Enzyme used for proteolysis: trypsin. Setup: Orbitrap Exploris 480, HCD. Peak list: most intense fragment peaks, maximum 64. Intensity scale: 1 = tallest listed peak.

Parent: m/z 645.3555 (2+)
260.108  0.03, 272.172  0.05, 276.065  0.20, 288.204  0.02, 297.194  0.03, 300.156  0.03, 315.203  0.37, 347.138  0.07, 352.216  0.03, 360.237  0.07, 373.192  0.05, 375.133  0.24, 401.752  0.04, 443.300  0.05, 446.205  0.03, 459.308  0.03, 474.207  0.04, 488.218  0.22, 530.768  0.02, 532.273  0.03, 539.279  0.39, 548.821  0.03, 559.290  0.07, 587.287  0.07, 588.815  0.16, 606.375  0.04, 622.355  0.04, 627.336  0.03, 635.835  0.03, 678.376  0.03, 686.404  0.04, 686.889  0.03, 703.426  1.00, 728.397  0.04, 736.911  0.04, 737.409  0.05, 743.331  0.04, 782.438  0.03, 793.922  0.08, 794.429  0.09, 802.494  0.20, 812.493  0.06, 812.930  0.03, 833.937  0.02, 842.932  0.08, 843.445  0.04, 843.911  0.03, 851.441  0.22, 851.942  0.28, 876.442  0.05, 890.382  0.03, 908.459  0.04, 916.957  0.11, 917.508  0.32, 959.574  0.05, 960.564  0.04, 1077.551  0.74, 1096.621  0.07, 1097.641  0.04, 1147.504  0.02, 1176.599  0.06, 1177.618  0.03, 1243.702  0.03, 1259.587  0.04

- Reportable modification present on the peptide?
  Yes, modified as follows: carbamidomethylation on C3.

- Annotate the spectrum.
  360.24: y3, 459.31: y4, 606.38: y5, 703.43: y6, 352.22: y6^2, 802.49: y7, 401.75: y7^2, 1077.55: y9, 539.28: y9^2, 588.82: y10^2, 373.19: b3, 488.22: b4, 587.29: b5, 686.40: y6-NH3, 530.77: y9-NH3^2, 559.29: a5, 260.11: int VC(+57.02), 276.07: int C(+57.02)D, 375.13: int VC(+57.02)D, 474.21: int VC(+57.02)DV

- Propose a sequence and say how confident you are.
  IVC(+57.02)DVPFVGKR [near certain, 99%]

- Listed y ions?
  y3, y4, y5, y6, y7, y9 and y10.

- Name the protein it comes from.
  L-lysine 2,3-aminomutase (MXAN_4699, Q1D3A8), residues 385 to 395.

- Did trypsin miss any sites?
  Missed after K10; count 1.

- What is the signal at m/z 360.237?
  The signal at m/z 360.237 corresponds to y3, namely the last 3 residues (GKR), charge 1+.